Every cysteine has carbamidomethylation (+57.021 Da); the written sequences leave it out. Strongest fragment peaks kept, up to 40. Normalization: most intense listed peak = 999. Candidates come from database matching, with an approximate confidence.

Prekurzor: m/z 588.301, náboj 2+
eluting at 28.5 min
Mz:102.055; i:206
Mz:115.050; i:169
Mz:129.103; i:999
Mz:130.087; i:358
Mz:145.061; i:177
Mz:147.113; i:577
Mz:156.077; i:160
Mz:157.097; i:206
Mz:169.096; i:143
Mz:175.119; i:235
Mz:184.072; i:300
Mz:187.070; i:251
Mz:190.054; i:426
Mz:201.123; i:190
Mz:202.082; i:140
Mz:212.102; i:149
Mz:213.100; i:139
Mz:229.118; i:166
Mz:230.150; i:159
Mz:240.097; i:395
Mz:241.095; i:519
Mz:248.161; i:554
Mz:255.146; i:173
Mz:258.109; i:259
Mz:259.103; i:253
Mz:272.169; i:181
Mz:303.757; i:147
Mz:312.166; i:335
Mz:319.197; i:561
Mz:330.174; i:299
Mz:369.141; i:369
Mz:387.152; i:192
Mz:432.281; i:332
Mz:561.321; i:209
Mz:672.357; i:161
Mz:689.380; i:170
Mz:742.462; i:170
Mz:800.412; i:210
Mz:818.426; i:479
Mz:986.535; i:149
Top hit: GGSGVEQELATK
ID confidence: high
Modified residues: none
Matched intensity: 74%
Cleavages seen: 10 of 11
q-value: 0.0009
Observed mass: 1174.587 Da
Annotated peaks: 129.103 = y1-H2O | 147.113 = y1 | 319.197 = y3 | 248.161 = y2 | 241.095 = b4-H2O | 818.426 = y7 | 240.097 = internal EQ-H2O | 369.141 = internal EQE-H2O | 130.087 = y1-NH3 | 432.281 = y4 | 184.072 = b3-H2O | 258.109 = internal EQ | 259.103 = b4 | 800.412 = y7-H2O | 561.321 = y5 | 102.055 = imm(E) | 157.097 = internal GV | 387.152 = internal EQE | 201.123 = internal VE-CO | 145.061 = internal GS | 689.380 = y6 | 115.050 = b2 | 229.118 = internal VE | 672.357 = y6-NH3 | 230.150 = y2-H2O | 202.082 = b3

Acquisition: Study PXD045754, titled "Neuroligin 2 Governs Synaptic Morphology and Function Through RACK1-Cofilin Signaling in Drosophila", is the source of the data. Taxon: Drosophila melanogaster. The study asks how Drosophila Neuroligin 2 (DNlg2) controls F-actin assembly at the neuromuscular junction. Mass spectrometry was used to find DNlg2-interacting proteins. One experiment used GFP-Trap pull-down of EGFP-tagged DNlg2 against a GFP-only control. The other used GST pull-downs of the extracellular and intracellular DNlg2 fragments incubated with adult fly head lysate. Sample details: extract: affinity pull-down. Enzyme: trypsin. The spectra come from Q Exactive, and fragmentation was by HCD.